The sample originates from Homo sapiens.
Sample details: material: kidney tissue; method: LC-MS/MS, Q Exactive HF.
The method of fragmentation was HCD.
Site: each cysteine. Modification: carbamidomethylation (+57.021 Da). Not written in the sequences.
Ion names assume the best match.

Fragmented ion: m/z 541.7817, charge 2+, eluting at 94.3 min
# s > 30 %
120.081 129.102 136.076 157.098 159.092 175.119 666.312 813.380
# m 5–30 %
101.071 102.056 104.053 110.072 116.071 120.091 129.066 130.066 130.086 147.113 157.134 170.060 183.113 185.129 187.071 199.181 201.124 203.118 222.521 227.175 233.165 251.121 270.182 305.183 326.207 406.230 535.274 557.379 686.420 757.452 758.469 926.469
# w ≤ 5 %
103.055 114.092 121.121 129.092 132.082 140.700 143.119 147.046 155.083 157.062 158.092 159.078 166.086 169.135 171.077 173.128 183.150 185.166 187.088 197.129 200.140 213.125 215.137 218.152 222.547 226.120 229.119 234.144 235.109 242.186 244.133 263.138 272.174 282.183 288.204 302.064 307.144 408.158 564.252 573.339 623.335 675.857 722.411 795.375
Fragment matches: E immonium (102.056), M immonium (104.053), F immonium (120.081), a1 (129.102), y1-NH3 (130.086), y1 (147.113), b1 (157.098), internal SA (159.078), y2-H2O (200.140), y2-NH3 (201.124), y2 (218.152), a2 (242.186), b2 (270.182), y3 (305.183), y4 (406.230), internal FME (408.158), y5 (535.274), y6 (666.312), y7-H2O (795.375), y7 (813.380), y8 (926.469)
Putative peptide: [+43.0058]-LLFMETSAK 0.50 / [+43.0058]-LIFMETSAK 0.50
Neutral mass: 1081.549 Da